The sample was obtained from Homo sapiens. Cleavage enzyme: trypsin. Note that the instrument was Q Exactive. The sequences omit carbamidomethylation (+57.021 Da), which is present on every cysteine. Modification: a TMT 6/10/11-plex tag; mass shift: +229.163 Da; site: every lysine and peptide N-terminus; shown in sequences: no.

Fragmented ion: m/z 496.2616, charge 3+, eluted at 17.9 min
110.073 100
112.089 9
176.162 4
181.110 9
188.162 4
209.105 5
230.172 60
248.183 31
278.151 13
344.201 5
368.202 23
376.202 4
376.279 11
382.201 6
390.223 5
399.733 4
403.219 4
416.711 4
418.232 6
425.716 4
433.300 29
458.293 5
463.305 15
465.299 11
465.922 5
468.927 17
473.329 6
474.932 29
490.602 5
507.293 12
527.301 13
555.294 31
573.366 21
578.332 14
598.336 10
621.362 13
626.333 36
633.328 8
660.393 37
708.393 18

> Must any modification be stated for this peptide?
Yes. Reportable: oxidation on M8.

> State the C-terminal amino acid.
K, that is, lysine.

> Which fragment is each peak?
- 376.28: y(1)
- 433.30: y(2)
- 418.23: b(2)
- 555.29: b(3)
- 278.15: b(3)(2+)
- 626.33: b(4)
- 382.20: b(5)(2+)
- 425.72: b(6)(2+)
- 660.39: y(5)-64
- 416.71: b(6)-18(2+)
- 527.30: a(3)
- 598.34: a(4)
- 474.93: precursor-64(3+)
- 110.07: imm(H)
- 230.17: whole tag

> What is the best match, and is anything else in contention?
MGHAHSGM(+15.99)GK (probable)

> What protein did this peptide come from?
Synapsin-1 (SYN1, P17600), residues 270 to 279.

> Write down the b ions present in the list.
b2, b3, b4, b5 and b6.

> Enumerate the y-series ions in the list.
y1 and y2.

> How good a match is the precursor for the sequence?
The calculated m/z comes out at 496.2602, for an error of +2.9 ppm.